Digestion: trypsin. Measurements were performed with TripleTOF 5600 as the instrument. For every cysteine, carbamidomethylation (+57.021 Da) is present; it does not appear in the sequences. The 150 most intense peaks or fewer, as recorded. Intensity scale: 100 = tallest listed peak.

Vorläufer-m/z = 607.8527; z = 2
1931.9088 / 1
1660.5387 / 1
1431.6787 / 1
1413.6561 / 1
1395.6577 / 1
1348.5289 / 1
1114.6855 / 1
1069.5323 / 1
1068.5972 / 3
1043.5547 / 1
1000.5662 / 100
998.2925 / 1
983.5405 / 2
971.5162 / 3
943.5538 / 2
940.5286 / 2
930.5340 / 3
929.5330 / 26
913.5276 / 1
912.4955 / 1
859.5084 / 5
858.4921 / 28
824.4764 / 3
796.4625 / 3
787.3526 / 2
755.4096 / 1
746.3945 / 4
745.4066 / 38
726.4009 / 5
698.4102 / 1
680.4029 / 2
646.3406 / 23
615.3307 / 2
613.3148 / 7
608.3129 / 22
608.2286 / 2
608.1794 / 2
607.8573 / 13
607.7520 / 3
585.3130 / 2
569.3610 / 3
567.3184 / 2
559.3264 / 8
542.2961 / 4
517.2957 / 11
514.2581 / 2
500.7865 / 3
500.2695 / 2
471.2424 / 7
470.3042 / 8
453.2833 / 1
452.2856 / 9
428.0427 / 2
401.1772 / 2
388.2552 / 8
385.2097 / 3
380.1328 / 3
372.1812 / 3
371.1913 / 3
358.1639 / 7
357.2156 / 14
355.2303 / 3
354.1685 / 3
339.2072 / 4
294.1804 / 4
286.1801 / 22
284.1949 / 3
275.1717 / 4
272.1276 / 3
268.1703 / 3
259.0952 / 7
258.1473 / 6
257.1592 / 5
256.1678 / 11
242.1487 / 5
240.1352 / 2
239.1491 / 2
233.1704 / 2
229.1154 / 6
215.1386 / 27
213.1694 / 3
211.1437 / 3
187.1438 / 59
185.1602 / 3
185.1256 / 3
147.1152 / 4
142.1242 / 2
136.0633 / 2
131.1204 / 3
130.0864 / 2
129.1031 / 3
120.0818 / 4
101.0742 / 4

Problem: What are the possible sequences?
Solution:
#1 TIAALVEELQK (99%)

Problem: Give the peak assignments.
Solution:
- 147.12: y1
- 275.17: y2
- 388.26: y3
- 517.30: y4
- 646.34: y5
- 745.41: y6
- 858.49: y7
- 929.53: y8
- 1000.57: y9
- 500.79: y9^2
- 215.14: b2
- 286.18: b3
- 357.22: b4
- 470.30: b5
- 569.36: b6
- 698.41: b7
- 940.53: b9
- 1068.60: b10
- 129.10: y1-18
- 130.09: y1-17
- 257.16: y2-18
- 258.15: y2-17
- 500.27: y4-17
- 912.50: y8-17
- 983.54: y9-17
- 268.17: b3-18
- 339.21: b4-18
- 452.29: b5-18
- 680.40: b7-18
- 187.14: a2
- 607.86: prec^2
- 242.15: internal LQ
- 256.17: internal IAA
- 284.19: internal ALV
- 371.19: internal ELQ
- 471.24: internal LVEE
- 930.53: y8 iso1

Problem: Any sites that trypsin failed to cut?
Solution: No, none.

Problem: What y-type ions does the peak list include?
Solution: y1, y2, y3, y4, y5, y6, y7, y8 and y9.

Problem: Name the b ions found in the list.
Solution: b2, b3, b4, b5, b6, b7, b9 and b10.